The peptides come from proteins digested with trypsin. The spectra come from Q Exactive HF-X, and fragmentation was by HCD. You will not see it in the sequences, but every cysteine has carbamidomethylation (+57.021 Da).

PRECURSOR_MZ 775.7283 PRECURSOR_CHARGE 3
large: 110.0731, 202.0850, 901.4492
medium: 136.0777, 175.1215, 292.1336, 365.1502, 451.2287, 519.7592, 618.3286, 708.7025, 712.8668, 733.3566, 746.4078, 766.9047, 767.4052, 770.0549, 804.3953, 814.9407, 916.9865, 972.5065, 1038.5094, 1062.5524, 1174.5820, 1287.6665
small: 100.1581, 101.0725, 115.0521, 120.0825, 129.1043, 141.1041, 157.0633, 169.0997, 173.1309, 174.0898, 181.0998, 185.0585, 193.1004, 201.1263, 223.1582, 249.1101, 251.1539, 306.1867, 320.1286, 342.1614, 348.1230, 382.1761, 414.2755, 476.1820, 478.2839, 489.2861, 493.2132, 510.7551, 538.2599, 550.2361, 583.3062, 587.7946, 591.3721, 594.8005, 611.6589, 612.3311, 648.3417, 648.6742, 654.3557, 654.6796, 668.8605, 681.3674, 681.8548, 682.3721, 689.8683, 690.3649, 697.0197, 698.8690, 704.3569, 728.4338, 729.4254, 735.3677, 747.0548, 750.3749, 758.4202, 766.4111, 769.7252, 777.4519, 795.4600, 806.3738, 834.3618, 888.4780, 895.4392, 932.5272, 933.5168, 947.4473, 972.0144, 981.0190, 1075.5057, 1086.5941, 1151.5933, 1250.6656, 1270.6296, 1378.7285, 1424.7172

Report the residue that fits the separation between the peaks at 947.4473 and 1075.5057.
It works out to 128.0584, which fits glutamine (Q) (residue mass 128.0586).

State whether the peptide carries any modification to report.
No modifications to list.

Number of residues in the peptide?
Residues: 20.

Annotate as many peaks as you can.
101.0725,Q immonium
110.0731,H immonium
120.0825,F immonium
136.0777,Y immonium
141.1041,PA-CO internal
169.0997,PA internal
173.1309,TV-CO internal
174.0898,a2
175.1215,y1
185.0585,b2-NH3
201.1263,TV internal
202.0850,b2
223.1582,HI-CO internal
251.1539,HI internal
292.1336,YQ internal
342.1614,GFH internal
348.1230,b3-NH3
365.1502,b3
451.2287,y8^2+
476.1820,b4-NH3
478.2839,HIQV internal
489.2861,y4
493.2132,b4
510.7551,y9-H2O^2+
519.7592,y9^2+
538.2599,b9^2+
550.2361,b5
587.7946,b10^2+
618.3286,y5
689.8683,y12^2+
690.3649,y12^2+ M+1
704.3569,b12-NH3^2+
708.7025,y18^3+
712.8668,b12^2+
733.3566,y6
746.4078,y13^2+
769.7252,precursor-H2O^3+
770.0549,precursor-NH3^3+
804.3953,y7
806.3738,a7
814.9407,y14^2+
834.3618,b7
888.4780,y15^2+
901.4492,y8
916.9865,y16^2+
947.4473,b8
972.0144,y17-H2O^2+
972.5065,y17-NH3^2+
981.0190,y17^2+
1038.5094,y9
1062.5524,y18^2+
1075.5057,b9
1151.5933,y10
1174.5820,b10
1250.6656,y11
1270.6296,b11-NH3
1287.6665,b11
1378.7285,y12
1424.7172,b12

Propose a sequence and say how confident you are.
  SNYQGFHIQVLHPADENTVR: 0.99